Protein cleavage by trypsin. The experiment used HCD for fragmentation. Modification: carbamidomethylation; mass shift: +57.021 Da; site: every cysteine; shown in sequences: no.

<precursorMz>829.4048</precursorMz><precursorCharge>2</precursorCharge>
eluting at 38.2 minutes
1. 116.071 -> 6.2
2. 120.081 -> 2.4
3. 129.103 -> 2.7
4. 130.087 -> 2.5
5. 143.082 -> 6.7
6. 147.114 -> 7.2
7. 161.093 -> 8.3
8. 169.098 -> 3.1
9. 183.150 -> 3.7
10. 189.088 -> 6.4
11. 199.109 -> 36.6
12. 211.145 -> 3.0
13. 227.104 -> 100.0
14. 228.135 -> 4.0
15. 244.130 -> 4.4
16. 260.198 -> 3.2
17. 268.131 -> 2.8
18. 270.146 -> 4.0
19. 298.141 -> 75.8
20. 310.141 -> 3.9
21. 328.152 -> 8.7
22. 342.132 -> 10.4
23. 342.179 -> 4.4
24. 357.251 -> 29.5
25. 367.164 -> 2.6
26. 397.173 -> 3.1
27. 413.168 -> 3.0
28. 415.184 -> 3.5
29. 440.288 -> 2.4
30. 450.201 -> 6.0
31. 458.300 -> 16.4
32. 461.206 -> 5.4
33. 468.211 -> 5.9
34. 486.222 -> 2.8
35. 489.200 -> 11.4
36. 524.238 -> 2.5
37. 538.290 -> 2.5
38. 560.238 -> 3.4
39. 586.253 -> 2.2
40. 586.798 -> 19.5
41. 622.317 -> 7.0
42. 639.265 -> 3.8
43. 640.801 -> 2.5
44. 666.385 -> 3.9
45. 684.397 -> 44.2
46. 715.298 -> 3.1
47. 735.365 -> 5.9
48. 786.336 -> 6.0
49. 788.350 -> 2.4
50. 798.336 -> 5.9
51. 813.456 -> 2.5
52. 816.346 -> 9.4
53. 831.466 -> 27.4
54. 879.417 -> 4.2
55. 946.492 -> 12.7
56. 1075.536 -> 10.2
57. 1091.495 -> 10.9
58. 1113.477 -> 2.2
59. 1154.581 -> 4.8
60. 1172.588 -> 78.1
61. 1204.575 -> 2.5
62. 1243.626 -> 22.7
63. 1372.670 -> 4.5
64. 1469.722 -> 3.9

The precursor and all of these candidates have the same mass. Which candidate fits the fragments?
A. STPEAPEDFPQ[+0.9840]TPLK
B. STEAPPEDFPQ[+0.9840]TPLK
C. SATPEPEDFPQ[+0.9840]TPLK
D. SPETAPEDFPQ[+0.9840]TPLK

Candidate A: STPEAPEDFPQ[+0.9840]TPLK. b and y ions matched in the spectrum: 18 for A, 14 for B, 11 for C and 14 for D.

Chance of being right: 99%
Peak identities: [(147.114, "y1"), (260.198, "y2"), (357.251, "y3"), (458.300, "y4"), (684.397, "y6"), (831.466, "y7"), (946.492, "y8"), (1075.536, "y9"), (1172.588, "y10"), (586.798, "y10^2"), (1243.626, "y11"), (622.317, "y11^2"), (1372.670, "y12"), (1469.722, "y13"), (735.365, "y13^2"), (189.088, "b2"), (415.184, "b4"), (486.222, "b5"), (129.103, "y1-18"), (130.087, "y1-17"), (440.288, "y4-18"), (666.385, "y6-18"), (813.456, "y7-18"), (1154.581, "y10-18"), (268.131, "b3-18"), (397.173, "b4-18"), (468.211, "b5-18"), (161.093, "a2"), (169.098, "internal-AP"), (183.150, "internal-PL-28"), (199.109, "internal-TP"), (211.145, "internal-PL"), (227.104, "internal-PE"), (298.141, "internal-PEA"), (310.141, "internal-TPE-18"), (328.152, "internal-TPE"), (342.132, "internal-PED"), (413.168, "internal-APED"), (489.200, "internal-PEDF"), (524.238, "internal-PEAPE"), (538.290, "internal-PQ[+0.9840]TPL"), (586.253, "internal-PEDFP"), (639.265, "internal-PEAPED"), (715.298, "internal-PEDFPQ[+0.9840]"), (120.081, "F immonium")]